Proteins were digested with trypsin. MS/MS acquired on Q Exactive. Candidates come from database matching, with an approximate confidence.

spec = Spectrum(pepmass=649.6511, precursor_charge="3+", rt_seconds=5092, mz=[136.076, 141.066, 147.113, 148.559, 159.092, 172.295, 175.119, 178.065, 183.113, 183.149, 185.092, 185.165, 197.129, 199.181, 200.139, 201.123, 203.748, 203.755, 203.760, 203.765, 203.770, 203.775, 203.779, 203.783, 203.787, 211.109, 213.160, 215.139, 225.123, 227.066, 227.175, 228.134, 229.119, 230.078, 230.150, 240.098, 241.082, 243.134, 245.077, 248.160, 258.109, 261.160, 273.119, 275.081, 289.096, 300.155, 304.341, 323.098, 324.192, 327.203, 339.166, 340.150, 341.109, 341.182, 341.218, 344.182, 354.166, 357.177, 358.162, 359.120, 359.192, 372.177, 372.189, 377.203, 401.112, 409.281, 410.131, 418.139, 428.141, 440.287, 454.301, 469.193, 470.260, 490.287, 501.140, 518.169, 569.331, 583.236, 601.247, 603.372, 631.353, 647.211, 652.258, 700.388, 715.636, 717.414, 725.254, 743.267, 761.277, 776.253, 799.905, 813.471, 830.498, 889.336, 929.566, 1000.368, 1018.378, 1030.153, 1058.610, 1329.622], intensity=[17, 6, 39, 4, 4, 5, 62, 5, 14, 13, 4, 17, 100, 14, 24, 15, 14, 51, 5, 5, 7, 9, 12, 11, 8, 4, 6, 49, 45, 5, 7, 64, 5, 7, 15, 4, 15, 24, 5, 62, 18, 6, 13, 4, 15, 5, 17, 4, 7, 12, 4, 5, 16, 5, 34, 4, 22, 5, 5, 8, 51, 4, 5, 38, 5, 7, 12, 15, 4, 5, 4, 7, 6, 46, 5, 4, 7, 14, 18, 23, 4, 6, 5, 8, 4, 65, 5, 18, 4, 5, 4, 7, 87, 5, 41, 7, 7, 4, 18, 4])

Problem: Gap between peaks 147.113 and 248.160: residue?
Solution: Between the peaks lies a gap of 101.047, matching threonine (T), for which the residue mass is 101.048.

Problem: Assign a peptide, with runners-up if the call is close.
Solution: {"ELEDNC[+57.0215]QEVLNLIETK": "near certain, 99%"}

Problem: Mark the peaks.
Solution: {"147.113": "y1", "185.165": "internal-VL-CO", "199.181": "internal-LI-CO", "200.139": "internal-LN-CO", "201.123": "internal-EV-CO", "211.109": "internal-EV-H2O", "213.160": "internal-VL", "215.139": "a2", "225.123": "b2-H2O", "227.066": "internal-ED-H2O", "227.175": "internal-LI", "228.134": "internal-LN", "229.119": "internal-EV", "230.078": "internal-DN", "230.150": "y2-H2O", "240.098": "internal-QE-H2O", "243.134": "b2", "245.077": "internal-ED", "248.160": "y2", "258.109": "internal-QE", "275.081": "internal-NC[+57.0215]", "289.096": "internal-C[+57.0215]Q", "327.203": "internal-VLN", "339.166": "internal-QEV-H2O", "340.150": "internal-LED-H2O", "341.109": "internal-EDN-H2O", "341.218": "internal-LNL", "344.182": "a3", "354.166": "b3-H2O", "357.177": "internal-QEV", "358.162": "internal-LED", "359.120": "internal-EDN", "359.192": "y3-H2O", "372.177": "b3", "377.203": "y3", "418.139": "internal-C[+57.0215]QE", "440.287": "internal-VLNL", "454.301": "internal-LNLI", "469.193": "b4-H2O", "470.260": "internal-QEVL", "490.287": "y4", "518.169": "internal-DNC[+57.0215]Q", "583.236": "b5-H2O", "601.247": "b5", "603.372": "y5", "700.388": "y6-NH3", "717.414": "y6", "743.267": "b6-H2O", "761.277": "b6", "813.471": "y7-NH3", "830.498": "y7", "889.336": "b7", "929.566": "y8", "1000.368": "b8-H2O", "1018.378": "b8", "1058.610": "y9"}

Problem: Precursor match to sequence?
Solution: Expected m/z 649.6507; deviation +0.6 ppm.

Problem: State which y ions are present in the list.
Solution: y1, y2, y3, y4, y5, y6, y7, y8 and y9.

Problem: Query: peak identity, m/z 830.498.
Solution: Ion y7 is the peak at m/z 830.498: the last 7 residues (LNLIETK), charge 1+.